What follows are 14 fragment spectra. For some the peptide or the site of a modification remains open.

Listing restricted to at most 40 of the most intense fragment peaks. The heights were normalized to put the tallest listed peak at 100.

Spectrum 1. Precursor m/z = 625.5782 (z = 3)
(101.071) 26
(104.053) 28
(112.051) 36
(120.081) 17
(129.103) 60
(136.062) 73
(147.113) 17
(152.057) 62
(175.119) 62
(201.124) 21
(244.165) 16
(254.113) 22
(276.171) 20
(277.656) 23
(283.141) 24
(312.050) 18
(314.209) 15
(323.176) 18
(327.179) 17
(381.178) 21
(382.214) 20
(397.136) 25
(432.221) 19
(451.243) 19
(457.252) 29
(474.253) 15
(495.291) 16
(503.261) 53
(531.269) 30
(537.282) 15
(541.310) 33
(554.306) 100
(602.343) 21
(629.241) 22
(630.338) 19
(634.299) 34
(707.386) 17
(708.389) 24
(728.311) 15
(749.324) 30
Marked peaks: none
Hits: none found

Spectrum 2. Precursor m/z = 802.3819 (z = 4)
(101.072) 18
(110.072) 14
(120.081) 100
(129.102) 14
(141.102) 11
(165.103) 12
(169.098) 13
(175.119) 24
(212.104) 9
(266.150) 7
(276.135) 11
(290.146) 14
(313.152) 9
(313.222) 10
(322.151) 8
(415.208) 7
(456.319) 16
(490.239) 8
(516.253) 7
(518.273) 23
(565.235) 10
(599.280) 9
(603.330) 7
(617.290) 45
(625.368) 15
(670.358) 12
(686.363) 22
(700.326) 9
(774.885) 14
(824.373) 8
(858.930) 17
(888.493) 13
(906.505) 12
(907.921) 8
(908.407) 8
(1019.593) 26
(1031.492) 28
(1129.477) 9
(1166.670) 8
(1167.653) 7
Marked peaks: none
Hits: unknown

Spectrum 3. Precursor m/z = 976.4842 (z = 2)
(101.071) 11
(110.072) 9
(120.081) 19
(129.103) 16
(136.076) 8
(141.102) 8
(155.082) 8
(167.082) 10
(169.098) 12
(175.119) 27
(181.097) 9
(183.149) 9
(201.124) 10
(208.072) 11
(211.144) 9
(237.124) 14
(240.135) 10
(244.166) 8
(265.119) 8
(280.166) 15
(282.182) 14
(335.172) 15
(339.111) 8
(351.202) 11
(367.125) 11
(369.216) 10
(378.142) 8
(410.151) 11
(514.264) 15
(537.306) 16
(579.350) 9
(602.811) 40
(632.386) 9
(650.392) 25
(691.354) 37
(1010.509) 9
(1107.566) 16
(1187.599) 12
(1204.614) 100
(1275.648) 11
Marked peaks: none
Hits: unassigned

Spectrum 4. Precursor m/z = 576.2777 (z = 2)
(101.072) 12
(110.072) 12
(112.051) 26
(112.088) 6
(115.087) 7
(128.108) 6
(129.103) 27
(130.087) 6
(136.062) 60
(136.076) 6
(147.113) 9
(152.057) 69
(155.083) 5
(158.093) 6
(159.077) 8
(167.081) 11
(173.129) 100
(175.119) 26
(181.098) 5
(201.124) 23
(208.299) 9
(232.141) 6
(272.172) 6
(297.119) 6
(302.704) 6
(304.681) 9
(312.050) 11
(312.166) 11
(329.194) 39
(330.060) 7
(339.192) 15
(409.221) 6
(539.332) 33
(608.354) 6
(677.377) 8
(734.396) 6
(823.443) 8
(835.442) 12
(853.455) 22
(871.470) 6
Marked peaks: y1 +R 175.12, y2 +G 232.14, y3 +P 329.19, y5 +PL 539.33, b2 +TV 201.12, y1-NH3 158.09, y3-NH3 312.17, y6-H3PO4 608.35, y6-H3PO4 2+ 304.68, y9-H3PO4 853.46, a2 173.13, int(PG) 155.08, int(TG) 159.08, R-NH3 immonium 112.09
Hits:
#1 TVTGSS[+79.9663]PLPGR, probability 95%

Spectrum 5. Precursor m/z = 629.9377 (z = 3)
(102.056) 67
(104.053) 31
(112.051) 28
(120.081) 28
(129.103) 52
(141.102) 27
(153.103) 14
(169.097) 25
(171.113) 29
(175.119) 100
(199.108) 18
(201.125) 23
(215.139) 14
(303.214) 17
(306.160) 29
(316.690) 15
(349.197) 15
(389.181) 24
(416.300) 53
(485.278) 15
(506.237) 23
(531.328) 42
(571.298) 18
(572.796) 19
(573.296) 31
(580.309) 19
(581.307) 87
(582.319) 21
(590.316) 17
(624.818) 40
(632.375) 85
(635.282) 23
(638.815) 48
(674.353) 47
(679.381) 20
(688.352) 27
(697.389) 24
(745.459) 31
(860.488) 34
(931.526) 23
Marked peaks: y1 +R 175.12, y2 +K 303.21, y3 +I 416.30, y4 +D 531.33, y5 +T 632.38, y5 2+ 316.69, y6 +L 745.46, y7 +D 860.49, y8 +A 931.53, y10 2+ +TE 581.31, y11 2+ +D 638.82, b2 +TP 199.11, y10-NH3 2+ 572.80, a2 171.11, int(LT) 215.14, E immonium 102.06, M immonium 104.05
Hits:
#1 TPMDS[+79.9663]DTEADLTDIKR, probability 55%
#2 T[+79.9663]PMDSDTEADLTDIKR, probability 40%

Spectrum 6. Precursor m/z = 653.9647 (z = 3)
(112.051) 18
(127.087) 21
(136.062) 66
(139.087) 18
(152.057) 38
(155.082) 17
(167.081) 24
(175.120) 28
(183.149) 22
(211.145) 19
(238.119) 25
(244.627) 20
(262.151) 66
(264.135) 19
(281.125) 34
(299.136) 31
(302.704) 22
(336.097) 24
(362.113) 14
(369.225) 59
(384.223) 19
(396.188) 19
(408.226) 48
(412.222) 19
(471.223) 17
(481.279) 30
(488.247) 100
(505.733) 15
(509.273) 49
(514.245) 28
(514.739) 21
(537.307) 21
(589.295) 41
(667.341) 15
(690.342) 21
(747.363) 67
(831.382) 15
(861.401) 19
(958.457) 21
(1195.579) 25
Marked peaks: y1 +R 175.12, y2 +S 262.15, y4 +PE 488.25, y4 2+ 244.63, y5 +T 589.30, y6 +T 690.34, y7 +G 747.36, y8 +N 861.40, y9 +P 958.46, b7 667.34, y4-NH3 471.22, y10-H3PO4 2+ 514.25, y12-H3PO4 1195.58, b3-H2O 238.12, int(GP-CO) 127.09, int(GP) 155.08, int(LP-CO) 183.15, int(LP) 211.15, int(PSN-H2O) 281.13, int(PSN) 299.14, int(PAS[+79.9663]) 336.10, int(PPSN) 396.19, int(PSNL) 412.22, int(PPSNL) 509.27, y10-H3PO4 2+ M+1 514.74
Hits:
#1 TGPPSNLPAS[+79.9663]PNGTTPESR, probability 99%

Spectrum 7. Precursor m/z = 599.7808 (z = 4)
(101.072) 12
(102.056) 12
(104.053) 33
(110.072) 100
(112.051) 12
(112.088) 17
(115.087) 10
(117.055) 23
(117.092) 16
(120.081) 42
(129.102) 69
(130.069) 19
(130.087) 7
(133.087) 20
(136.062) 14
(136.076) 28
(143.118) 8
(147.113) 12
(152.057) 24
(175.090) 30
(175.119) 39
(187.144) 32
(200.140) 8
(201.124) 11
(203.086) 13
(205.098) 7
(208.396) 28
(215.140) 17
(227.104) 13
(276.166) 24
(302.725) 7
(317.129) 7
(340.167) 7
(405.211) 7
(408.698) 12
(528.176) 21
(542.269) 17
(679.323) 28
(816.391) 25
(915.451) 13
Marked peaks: none
Hits: no confident match

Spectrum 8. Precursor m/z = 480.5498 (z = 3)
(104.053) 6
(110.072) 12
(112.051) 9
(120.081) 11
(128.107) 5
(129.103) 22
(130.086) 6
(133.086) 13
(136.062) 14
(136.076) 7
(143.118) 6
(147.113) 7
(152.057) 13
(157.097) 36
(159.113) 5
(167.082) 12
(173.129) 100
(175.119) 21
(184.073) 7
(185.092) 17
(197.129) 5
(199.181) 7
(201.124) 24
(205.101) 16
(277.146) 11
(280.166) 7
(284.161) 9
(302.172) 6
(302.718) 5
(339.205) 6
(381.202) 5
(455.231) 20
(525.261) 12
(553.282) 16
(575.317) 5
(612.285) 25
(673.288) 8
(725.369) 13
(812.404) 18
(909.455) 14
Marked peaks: y1 +R 175.12, b2 +SL 201.12, b3 +T 302.17, y3-H3PO4 381.20, y5-H3PO4 525.26, y6-H3PO4 612.29, y7-H3PO4 725.37, y8-H3PO4 812.40, y9-H3PO4 909.46, y9-H3PO4 2+ 455.23, b3-H2O 284.16, a2 173.13, int(PS-CO) 157.10, int(PS-H2O) 167.08, int(PS) 185.09, M immonium 104.05, H immonium 110.07
Hits:
#1 SLTMPSLSGSHS[+79.9663]R, probability 70%
#2 SLTMPSLSGS[+79.9663]HSR, probability 25%

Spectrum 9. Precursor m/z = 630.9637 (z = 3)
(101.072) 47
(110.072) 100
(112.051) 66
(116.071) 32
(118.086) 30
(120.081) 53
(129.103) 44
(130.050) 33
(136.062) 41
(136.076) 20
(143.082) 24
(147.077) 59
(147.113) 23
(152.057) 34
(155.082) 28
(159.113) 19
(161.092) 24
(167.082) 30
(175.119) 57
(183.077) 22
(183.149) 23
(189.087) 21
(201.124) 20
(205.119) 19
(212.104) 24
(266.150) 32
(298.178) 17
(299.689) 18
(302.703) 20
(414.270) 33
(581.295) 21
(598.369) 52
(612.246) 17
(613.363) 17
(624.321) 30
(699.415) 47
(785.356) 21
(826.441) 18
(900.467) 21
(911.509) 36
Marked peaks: none
Hits: no peptide assigned

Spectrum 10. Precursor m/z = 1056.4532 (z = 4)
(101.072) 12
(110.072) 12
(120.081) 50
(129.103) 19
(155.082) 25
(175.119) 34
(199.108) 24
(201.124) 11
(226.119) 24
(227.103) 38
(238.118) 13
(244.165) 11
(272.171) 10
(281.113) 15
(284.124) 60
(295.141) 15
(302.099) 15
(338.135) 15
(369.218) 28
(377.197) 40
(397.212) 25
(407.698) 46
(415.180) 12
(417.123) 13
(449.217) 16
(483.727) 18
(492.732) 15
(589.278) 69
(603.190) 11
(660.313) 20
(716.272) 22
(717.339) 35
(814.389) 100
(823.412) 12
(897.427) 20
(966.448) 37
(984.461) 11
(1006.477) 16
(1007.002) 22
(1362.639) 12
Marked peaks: none
Hits: not identified

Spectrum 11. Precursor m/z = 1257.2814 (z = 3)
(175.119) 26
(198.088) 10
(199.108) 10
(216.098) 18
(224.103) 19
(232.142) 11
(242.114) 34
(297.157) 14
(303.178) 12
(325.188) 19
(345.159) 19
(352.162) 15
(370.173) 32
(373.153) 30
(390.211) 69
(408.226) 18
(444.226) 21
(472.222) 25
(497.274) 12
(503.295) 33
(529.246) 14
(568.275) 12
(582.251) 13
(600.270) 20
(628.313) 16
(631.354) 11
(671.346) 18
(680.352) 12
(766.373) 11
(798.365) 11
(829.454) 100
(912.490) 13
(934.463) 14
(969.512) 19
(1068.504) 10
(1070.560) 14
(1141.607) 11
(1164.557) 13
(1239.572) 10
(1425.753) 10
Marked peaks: none
Hits: unassigned

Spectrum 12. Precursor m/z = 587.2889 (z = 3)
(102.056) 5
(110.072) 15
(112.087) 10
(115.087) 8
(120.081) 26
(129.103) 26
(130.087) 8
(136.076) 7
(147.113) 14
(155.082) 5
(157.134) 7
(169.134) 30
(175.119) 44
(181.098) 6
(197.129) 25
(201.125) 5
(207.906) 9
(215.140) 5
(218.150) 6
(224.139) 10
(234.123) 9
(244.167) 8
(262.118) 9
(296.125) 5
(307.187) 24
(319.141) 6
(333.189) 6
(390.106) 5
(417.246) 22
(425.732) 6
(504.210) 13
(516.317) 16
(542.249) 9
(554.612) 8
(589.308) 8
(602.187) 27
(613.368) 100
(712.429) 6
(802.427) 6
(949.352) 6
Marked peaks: none
Hits: not identified

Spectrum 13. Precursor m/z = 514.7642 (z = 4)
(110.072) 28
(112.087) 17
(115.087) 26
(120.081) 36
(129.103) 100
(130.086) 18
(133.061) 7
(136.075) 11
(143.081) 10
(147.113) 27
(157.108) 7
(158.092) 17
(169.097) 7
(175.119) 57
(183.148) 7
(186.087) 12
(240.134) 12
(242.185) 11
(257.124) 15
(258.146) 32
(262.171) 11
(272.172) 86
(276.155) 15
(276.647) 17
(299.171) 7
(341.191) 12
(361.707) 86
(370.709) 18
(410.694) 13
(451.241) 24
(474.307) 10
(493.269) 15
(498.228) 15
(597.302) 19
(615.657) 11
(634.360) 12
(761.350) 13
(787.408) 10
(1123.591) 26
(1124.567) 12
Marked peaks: none
Hits: no peptide assigned

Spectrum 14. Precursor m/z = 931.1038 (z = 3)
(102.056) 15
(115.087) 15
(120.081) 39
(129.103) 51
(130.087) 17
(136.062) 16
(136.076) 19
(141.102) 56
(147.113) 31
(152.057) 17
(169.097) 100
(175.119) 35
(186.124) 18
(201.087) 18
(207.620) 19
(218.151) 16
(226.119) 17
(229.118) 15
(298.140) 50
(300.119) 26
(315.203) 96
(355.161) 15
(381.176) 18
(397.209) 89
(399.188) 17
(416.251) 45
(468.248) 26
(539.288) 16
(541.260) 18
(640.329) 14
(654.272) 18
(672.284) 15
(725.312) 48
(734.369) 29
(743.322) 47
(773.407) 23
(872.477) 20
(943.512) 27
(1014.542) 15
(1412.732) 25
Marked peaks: none
Hits: unassigned

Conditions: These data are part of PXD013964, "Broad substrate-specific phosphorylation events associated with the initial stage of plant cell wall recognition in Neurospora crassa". Origin (species): Neurospora crassa. Note that the instrument was Q Exactive.